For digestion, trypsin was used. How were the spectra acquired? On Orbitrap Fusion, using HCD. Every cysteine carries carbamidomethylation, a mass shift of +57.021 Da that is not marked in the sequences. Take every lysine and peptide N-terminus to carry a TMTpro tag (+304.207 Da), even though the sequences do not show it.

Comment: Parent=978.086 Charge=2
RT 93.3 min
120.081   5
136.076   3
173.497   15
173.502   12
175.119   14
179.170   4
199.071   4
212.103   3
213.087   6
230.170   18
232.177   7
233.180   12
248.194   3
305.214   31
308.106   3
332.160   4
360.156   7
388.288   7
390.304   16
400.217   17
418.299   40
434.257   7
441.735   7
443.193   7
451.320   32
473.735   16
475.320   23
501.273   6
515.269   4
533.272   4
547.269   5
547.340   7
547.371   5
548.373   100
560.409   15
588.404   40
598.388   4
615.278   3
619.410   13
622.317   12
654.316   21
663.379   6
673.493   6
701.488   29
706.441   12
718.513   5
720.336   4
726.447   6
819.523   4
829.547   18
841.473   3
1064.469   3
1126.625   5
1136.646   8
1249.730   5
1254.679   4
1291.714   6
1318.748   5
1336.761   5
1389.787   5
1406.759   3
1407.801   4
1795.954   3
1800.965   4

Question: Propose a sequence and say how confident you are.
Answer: IGLIQFCLSAPK
Reliability: 0.99

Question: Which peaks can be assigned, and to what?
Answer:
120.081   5 [imm. F]
136.076   3 [?]
173.497   15 [?]
173.502   12 [?]
175.119   14 [?]
179.170   4 [?]
199.071   4 [?]
212.103   3 [?]
213.087   6 [?]
230.170   18 [?]
232.177   7 [?]
233.180   12 [?]
248.194   3 [?]
305.214   31 [intact tag]
308.106   3 [internal-FC]
332.160   4 [?]
360.156   7 [?]
388.288   7 [?]
390.304   16 [a1]
400.217   17 [?]
418.299   40 [b1]
434.257   7 [?]
441.735   7 [?]
443.193   7 [?]
451.320   32 [y1]
473.735   16 [?]
475.320   23 [b2]
501.273   6 [?]
515.269   4 [?]
533.272   4 [?]
547.269   5 [?]
547.340   7 [?]
547.371   5 [?]
548.373   100 [y2]
560.409   15 [a3]
588.404   40 [b3]
598.388   4 [?]
615.278   3 [?]
619.410   13 [y3]
622.317   12 [?]
654.316   21 [?]
663.379   6 [?]
673.493   6 [a4]
701.488   29 [b4]
706.441   12 [y4]
718.513   5 [?]
720.336   4 [?]
726.447   6 [?]
819.523   4 [y5]
829.547   18 [b5]
841.473   3 [?]
1064.469   3 [?]
1126.625   5 [y7]
1136.646   8 [b7]
1249.730   5 [b8]
1254.679   4 [y8]
1291.714   6 [?]
1318.748   5 [b9-H2O]
1336.761   5 [b9]
1389.787   5 [b10-H2O]
1406.759   3 [?]
1407.801   4 [b10]
1795.954   3 [?]
1800.965   4 [?]

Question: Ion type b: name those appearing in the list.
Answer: b1, b2, b3, b4, b5, b7, b8, b9 and b10.

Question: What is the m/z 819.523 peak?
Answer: m/z 819.523 corresponds to y5, i.e. the last 5 residues (LSAPK), charge 1+.

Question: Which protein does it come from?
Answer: T-complex protein 1 subunit delta (Cct4, Q7TPB1), residues 246 to 257.